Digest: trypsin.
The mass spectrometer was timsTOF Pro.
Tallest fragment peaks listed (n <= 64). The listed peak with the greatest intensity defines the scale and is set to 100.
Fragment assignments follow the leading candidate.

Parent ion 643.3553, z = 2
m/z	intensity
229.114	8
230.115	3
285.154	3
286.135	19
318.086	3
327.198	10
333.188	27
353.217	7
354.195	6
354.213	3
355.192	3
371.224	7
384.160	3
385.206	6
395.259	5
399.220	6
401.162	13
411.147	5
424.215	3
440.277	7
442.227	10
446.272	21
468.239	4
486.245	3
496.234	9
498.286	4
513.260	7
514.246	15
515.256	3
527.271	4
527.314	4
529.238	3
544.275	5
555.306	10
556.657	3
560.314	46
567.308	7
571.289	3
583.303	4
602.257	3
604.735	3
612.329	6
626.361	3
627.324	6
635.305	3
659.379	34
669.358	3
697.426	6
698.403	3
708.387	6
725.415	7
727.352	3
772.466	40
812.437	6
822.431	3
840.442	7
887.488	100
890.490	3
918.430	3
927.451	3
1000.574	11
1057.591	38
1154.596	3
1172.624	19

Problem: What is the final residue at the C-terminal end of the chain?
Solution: K = lysine.

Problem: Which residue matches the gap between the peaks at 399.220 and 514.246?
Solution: Observed difference: 115.026. Matching residue: aspartate (D). Residue mass: 115.027.

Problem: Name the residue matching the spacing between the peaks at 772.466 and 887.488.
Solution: Taking the difference yields 115.022, in agreement with aspartate (D), residue mass 115.027.

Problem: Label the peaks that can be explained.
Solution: 333.188 (y2); 446.272 (y3); 560.314 (y4); 659.379 (y5); 772.466 (y6); 887.488 (y7); 1000.574 (y8); 1057.591 (y9); 1172.624 (y10); 229.114 (b2); 286.135 (b3); 399.220 (b4); 514.246 (b5); 627.324 (b6); 840.442 (b8); 1154.596 (y10-H2O); 496.234 (b5-H2O); 708.387 (b7-H2O); 822.431 (b8-H2O); 371.224 (a4); 327.198 (LVN internal); 401.162 (DGLD internal); 442.227 (DLVN internal); 230.115 (b2 iso1)

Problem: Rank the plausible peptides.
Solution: LDGLDLVNIWK (confidence 99%)

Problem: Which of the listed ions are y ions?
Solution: y2, y3, y4, y5, y6, y7, y8, y9 and y10.

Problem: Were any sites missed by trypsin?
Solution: No site was missed.

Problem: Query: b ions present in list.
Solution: b2, b3, b4, b5, b6 and b8.